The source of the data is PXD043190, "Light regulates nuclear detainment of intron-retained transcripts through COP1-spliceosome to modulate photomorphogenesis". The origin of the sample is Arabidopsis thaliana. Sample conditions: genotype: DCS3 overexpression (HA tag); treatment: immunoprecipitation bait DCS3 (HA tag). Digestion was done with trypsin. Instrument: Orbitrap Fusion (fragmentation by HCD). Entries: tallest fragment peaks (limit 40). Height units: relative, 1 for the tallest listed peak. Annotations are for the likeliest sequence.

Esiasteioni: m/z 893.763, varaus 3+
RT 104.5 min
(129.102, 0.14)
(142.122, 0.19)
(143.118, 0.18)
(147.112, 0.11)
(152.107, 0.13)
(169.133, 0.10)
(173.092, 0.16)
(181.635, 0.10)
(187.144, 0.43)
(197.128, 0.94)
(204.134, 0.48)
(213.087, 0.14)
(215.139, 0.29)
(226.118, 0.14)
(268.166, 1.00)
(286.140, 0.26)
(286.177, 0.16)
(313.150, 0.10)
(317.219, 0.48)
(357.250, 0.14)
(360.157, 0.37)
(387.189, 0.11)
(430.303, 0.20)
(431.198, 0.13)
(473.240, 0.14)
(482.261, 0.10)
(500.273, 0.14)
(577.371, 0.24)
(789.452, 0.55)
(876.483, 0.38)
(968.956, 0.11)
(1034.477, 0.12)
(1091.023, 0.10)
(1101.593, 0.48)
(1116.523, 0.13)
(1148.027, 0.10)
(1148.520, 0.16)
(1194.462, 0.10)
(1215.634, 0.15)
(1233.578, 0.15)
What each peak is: 129.10 -> y1-H2O; 147.11 -> y1; 173.09 -> int(TA); 187.14 -> a2; 197.13 -> b2-H2O; 204.13 -> y2; 213.09 -> int(PD); 215.14 -> b2; 226.12 -> int(PQ); 268.17 -> b3-H2O; 286.14 -> int(AVD); 286.18 -> b3; 313.15 -> int(PQS); 317.22 -> y3; 360.16 -> int(DLM); 387.19 -> int(TAVD); 430.30 -> y4; 431.20 -> int(DLMA); 473.24 -> int(PDFL); 482.26 -> b5-H2O; 500.27 -> b5; 577.37 -> y5; 789.45 -> y7; 876.48 -> y8; 1101.59 -> y10; 1148.03 -> y20++; 1148.52 -> y20++ 13C; 1215.63 -> y11
Suggested sequence: LTAVDLMAYSHM(ox)DNPQSPDFLLGK [0.55]; else LTAVDLM(ox)AYSHMDNPQSPDFLLGK [0.45]
Same sequence; the site is what is uncertain.